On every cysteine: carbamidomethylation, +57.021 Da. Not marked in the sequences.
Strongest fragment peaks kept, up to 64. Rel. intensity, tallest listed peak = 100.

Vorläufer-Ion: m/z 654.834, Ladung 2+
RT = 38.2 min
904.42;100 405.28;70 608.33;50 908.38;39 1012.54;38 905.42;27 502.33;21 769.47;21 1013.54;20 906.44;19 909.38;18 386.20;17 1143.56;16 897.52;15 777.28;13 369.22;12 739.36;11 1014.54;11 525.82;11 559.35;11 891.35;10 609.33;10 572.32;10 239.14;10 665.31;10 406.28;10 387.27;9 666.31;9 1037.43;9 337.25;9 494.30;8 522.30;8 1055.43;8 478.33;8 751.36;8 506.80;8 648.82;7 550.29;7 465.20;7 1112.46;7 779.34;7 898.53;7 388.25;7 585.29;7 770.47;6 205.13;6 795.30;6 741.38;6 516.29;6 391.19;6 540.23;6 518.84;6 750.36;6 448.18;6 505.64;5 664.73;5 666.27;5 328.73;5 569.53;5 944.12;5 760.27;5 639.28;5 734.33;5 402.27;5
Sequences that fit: {"KYLPGPLQDMF": "99%"}
Elemental formula: C62H93N13O16S
Calculated monoisotopic mass: 1307.6584 Da
Explained intensity: 48%
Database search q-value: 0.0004
Species: Homo sapiens
Observed mass: 1307.653 Da
Order taken from the database: K1-L3, P6-L7
Matched peaks:
904.42;100(y8) 405.28;70(b3) 608.33;50(unassigned) 908.38;39(unassigned) 1012.54;38(b9) 905.42;27(y8 13C) 502.33;21(b4) 769.47;21(b7) 1013.54;20(b9 13C) 906.44;19(unassigned) 909.38;18(unassigned) 386.20;17(unassigned) 1143.56;16(b10) 897.52;15(b8) 777.28;13(unassigned) 369.22;12(unassigned) 739.36;11(unassigned) 1014.54;11(unassigned) 525.82;11(unassigned) 559.35;11(b5) 891.35;10(unassigned) 609.33;10(unassigned) 572.32;10(b10 2+) 239.14;10(unassigned) 665.31;10(unassigned) 406.28;10(b3 13C) 387.27;9(unassigned) 666.31;9(unassigned) 1037.43;9(unassigned) 337.25;9(unassigned) 494.30;8(unassigned) 522.30;8(y4-H2O) 1055.43;8(unassigned) 478.33;8(unassigned) 751.36;8(b7-H2O) 506.80;8(unassigned) 648.82;7(unassigned) 550.29;7(unassigned) 465.20;7(unassigned) 1112.46;7(unassigned) 779.34;7(unassigned) 898.53;7(b8 13C) 388.25;7(unassigned) 585.29;7(unassigned) 770.47;6(b7 13C) 205.13;6(unassigned) 795.30;6(unassigned) 741.38;6(unassigned) 516.29;6(unassigned) 391.19;6(unassigned) 540.23;6(y4) 518.84;6(unassigned) 750.36;6(y6) 448.18;6(unassigned) 505.64;5(unassigned) 664.73;5(unassigned) 666.27;5(unassigned) 328.73;5(unassigned) 569.53;5(unassigned) 944.12;5(unassigned) 760.27;5(unassigned) 639.28;5(b6-NH3) 734.33;5(unassigned) 402.27;5(unassigned)

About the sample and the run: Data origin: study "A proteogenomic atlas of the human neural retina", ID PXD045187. The material is from Homo sapiens. Experimental condition: material: neural retina; clinical group: healthy (no visual impairment). Digested with chymotrypsin. Acquired on timsTOF Pro 2. Low-resolution MS/MS; allow 0.5 m/z on fragment masses.